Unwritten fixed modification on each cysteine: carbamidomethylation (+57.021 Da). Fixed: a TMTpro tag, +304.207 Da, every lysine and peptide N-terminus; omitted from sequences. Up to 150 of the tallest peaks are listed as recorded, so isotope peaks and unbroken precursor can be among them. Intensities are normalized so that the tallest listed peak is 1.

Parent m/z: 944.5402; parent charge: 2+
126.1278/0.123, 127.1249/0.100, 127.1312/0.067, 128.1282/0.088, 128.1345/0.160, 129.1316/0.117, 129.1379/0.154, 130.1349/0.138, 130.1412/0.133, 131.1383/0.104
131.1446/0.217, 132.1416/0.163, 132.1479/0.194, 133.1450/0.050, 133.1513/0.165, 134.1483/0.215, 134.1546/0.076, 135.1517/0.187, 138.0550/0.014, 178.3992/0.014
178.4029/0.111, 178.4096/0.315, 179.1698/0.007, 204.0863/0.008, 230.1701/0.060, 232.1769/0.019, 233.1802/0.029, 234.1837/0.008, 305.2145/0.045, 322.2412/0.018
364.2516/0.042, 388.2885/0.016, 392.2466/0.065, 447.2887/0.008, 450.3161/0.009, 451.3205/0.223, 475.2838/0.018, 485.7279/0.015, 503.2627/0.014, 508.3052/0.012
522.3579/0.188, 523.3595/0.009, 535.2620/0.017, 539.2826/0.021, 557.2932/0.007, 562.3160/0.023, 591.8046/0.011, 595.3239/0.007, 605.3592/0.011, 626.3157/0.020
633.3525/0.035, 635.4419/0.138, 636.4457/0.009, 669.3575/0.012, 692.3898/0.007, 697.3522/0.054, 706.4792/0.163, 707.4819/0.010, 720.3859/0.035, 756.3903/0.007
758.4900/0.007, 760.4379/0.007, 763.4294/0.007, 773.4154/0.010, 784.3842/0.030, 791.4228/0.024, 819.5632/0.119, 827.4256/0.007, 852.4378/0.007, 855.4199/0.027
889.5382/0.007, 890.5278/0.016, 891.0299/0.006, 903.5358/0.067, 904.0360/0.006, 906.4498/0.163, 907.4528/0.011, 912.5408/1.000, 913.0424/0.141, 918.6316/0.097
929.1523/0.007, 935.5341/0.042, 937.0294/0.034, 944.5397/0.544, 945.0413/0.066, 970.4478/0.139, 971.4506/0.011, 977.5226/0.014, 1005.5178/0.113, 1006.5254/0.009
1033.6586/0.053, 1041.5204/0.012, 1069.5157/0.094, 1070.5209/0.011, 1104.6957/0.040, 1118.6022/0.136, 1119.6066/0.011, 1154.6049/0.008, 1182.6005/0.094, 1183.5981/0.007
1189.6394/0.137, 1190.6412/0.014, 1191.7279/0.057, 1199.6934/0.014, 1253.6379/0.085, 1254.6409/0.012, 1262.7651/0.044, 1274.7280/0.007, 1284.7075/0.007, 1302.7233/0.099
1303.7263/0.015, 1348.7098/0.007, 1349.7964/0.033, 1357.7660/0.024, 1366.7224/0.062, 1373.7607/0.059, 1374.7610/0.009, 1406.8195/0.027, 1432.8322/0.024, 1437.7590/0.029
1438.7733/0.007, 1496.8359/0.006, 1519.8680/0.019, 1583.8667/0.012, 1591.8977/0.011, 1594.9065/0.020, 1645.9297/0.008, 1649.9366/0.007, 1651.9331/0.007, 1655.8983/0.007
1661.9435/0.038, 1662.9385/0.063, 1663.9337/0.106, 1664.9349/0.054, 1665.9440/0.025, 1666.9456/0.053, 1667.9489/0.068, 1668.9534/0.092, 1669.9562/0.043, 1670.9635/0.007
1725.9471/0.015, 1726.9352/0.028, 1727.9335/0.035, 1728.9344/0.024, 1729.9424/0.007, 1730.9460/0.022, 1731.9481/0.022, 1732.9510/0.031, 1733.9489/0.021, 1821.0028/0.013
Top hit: SM[+15.9949]SASADVLALAK
Probability: 99%
Modifications: oxidation on M2
Chemical formula: C69[13C]14H144N16[15N]4O26S
Calculated mass: 1887.0632 Da
Precursor error: +1.4 ppm
Bond coverage: 12 of 12
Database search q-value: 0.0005
Observed mass: 1887.066 Da
Specificity: one end was not made by the enzyme
Residues whose order the peaks leave open: none
Fragment annotation: y1 451.3205 | y2 522.3579 | y3 635.4419 | y4 706.4792 | y5 819.5632 | y6 918.6316 | y7 1033.6586 | y8 1104.6957 | y9 1191.7279 | y10 1262.7651 | y11 1349.7964 | y12 1496.8359 | b1 392.2466 | b2 539.2826 | b3 626.3157 | b4 697.3522 | b5 784.3842 | b6 855.4199 | b7 970.4478 | b8 1069.5157 | b9 1182.6005 | b10 1253.6379 | b11 1366.7224 | b12 1437.7590 | y12-CH4SO 1432.8322 | b2-CH4SO 475.2838 | b3-CH4SO 562.3160 | b4-CH4SO 633.3525 | b5-CH4SO 720.3859 | b6-CH4SO 791.4228 | b7-CH4SO 906.4498 | b8-CH4SO 1005.5178 | b9-CH4SO 1118.6022 | b10-CH4SO 1189.6394 | b11-CH4SO 1302.7233 | b11-H2O 1348.7098 | b12-CH4SO 1373.7607 | a1 364.2516 | a4 669.3575 | a5 756.3903 | a6 827.4256 | a8 1041.5204 | a9 1154.6049 | precursor-CH4SO^2 912.5408 | precursor-H2O^2 935.5341 | precursor^2 944.5397 | intact tag 305.2145 | reporter 126.1278 | reporter 127.1249 | reporter 127.1312 | reporter 128.1282 | reporter 128.1345 | reporter 129.1316 | reporter 129.1379 | reporter 130.1349 | reporter 130.1412 | reporter 131.1383 | reporter 131.1446 | reporter 132.1416 | reporter 132.1479 | reporter 133.1450 | reporter 133.1513 | reporter 134.1483 | reporter 134.1546 | reporter 135.1517 | y2+i 523.3595 | y3+i 636.4457 | y4+i 707.4819 | b7-CH4SO+i 907.4528 | precursor-CH4SO^2+i 913.0424 | precursor^2+i 945.0413 | b7+i 971.4506 | b8-CH4SO+i 1006.5254 | b8+i 1070.5209 | b9-CH4SO+i 1119.6066 | b9+i 1183.5981 | b10-CH4SO+i 1190.6412 | b10+i 1254.6409 | b11-CH4SO+i 1303.7263 | b12-CH4SO+i 1374.7610 | b12+i 1438.7733

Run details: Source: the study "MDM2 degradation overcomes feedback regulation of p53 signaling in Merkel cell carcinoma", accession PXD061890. Sample organism: Homo sapiens. Peptides were produced with trypsin as the protease. Instrument used: Orbitrap Fusion Lumos. Fragmentation used: HCD.